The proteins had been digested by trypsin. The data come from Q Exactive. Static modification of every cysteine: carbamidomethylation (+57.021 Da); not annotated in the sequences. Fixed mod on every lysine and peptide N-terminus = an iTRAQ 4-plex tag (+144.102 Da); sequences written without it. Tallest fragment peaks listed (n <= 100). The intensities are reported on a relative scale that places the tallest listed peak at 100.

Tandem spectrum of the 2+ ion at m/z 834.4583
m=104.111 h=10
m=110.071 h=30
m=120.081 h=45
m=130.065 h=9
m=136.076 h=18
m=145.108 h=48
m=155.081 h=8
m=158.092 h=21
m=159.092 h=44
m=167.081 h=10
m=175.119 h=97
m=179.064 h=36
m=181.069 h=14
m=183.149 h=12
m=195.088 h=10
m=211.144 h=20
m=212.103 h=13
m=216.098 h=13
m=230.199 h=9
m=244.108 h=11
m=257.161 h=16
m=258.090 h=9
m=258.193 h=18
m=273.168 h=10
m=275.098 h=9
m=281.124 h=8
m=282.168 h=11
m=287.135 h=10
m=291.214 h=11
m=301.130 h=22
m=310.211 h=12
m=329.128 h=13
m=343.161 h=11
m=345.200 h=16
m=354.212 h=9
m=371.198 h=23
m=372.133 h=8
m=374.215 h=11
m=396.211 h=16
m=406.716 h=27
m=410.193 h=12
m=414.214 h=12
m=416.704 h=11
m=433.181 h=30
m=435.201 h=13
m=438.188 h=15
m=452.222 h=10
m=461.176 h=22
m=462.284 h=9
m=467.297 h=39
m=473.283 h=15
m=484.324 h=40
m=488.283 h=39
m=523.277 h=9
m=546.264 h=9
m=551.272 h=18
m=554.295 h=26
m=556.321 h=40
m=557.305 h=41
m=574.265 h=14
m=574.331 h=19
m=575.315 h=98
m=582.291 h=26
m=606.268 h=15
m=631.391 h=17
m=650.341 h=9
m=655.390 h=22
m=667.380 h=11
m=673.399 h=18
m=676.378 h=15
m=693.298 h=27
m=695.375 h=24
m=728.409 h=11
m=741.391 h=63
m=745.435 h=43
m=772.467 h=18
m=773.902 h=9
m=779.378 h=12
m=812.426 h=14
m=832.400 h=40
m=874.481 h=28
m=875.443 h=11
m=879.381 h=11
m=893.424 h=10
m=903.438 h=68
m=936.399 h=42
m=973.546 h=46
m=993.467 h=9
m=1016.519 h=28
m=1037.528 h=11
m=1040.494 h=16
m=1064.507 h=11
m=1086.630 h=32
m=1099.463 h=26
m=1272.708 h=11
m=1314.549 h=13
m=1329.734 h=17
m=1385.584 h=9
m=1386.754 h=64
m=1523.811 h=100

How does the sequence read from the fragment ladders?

Precursor: m/z 834.4583; charge: 2+; neutral mass: 1666.902 Da.

y series, C-terminal residue first, counted from water plus a proton (19.018):
y1 175.119: +156.101 = R
y? 484.324: +309.205 = a gap of unknown composition
y? 631.391: +147.067 = F
y? 745.435: +114.044 = N
y? 874.481: +129.046 = E
y? 973.546: +99.065 = V
y? 1086.630: +113.084 = L/I
y? 1272.708: +186.078 = W
y? 1329.734: +57.026 = G
y? 1386.754: +57.020 = G
Last y ion to MH+: 281.16 = H with the terminal +144.10

b fragments, read from the N-terminus, starting with one proton (1.007):
b1 282.168: +281.161 = H with the terminal +144.10
b? 396.211: +114.043 = maybe N, or G + G
b? 582.291: +186.080 = W
b? 695.375: +113.084 = L/I
b? 1037.528: +342.153 = a gap of unknown composition

That gives HGGWLVENF[gap 309.205]R; these steps do not settle the rest. L stands for leucine or isoleucine, which have the same mass.

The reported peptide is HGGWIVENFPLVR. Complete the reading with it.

Gap 309.205 -> PLV (309.205)
The peptide's calculated mass is 1666.907 Da.

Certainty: 0.99
Interpreted peaks: [(175.12, "y1"), (484.32, "y4"), (631.39, "y5"), (745.44, "y6"), (874.48, "y7"), (973.55, "y8"), (1086.63, "y9"), (1272.71, "y10"), (1329.73, "y11"), (1386.75, "y12"), (282.17, "b1"), (396.21, "b3"), (582.29, "b4"), (695.38, "b5"), (1037.53, "b8"), (158.09, "y1-NH3"), (257.16, "y2-NH3"), (467.30, "y4-NH3"), (728.41, "y6-NH3"), (554.30, "a4"), (667.38, "a5"), (301.13, "int GGW"), (310.21, "int PLV"), (343.16, "int VEN"), (414.21, "int GGWI"), (110.07, "immonium H"), (120.08, "immonium F"), (159.09, "immonium W"), (145.11, "cleaved tag")]